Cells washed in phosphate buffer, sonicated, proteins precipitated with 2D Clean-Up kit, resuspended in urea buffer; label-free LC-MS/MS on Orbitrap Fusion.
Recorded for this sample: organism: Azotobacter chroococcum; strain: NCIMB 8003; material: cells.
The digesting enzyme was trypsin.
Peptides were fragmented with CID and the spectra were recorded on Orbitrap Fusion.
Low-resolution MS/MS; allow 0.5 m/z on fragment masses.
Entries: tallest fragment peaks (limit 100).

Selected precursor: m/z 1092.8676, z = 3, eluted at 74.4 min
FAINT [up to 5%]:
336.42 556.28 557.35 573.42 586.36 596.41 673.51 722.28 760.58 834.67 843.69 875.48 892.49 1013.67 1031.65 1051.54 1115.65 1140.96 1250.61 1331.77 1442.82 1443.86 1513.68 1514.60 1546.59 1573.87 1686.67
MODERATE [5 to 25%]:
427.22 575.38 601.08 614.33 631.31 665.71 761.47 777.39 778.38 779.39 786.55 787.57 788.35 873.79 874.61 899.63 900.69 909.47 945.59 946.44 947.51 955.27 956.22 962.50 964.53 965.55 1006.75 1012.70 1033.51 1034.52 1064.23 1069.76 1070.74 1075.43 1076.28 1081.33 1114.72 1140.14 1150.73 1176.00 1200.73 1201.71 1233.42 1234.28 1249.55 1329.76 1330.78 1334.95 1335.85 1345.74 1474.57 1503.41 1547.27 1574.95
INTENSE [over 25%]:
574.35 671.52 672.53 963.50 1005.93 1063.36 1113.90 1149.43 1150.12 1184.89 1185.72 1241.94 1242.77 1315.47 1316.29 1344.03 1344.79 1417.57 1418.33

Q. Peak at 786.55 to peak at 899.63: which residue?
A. A difference of 113.08 is observed; it matches leucine or isoleucine (L/I), residue mass 113.08.

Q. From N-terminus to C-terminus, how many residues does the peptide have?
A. A total of 31 residues.

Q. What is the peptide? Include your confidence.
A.
* QGSGNFGFNAATDTYGDMIEMGILDPAKVTR [very high]

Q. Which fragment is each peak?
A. y6++ at 336.42; b5-NH3+ at 427.22; b6-H2O+ at 573.42; b6-NH3+ or y5+ at 574.35; y11++ at 601.08; b7-NH3+ at 631.31; y6+ at 671.52; y6+ 13C at 672.53; b8-H2O+ at 777.39; b8-NH3+ at 778.38; b8-NH3+ 13C at 779.39; y7+ at 786.55; y16++ at 873.79; b9-NH3+ at 892.49; y8+ at 899.63; y8+ 13C at 900.69; b9+ at 909.47; y17++ at 955.27; b10-H2O+ at 962.50; b10-NH3+ at 963.50; b10-NH3+ 13C at 964.53; y18++ at 1005.93; y9+ at 1012.70; y9+ 13C at 1013.67; b11-H2O+ at 1033.51; b11-NH3+ at 1034.52; b11+ at 1051.54; y19++ at 1063.36; y10+ at 1069.76; y10+ 13C at 1070.74; y20++ at 1113.90; y21-H2O++ at 1140.14; y21++ at 1149.43; y22++ at 1184.89; y11+ at 1200.73; y11+ 13C at 1201.71; y23++ at 1241.94; b13-H2O+ at 1249.55; y24++ at 1315.47; y12+ at 1329.76; y12+ 13C at 1330.78; y25-H2O++ at 1334.95; y25++ at 1344.03; y26++ at 1417.57; b15-H2O+ at 1513.68; b15-H2O+ 13C at 1514.60; y14+ at 1573.87; y30++ at 1574.95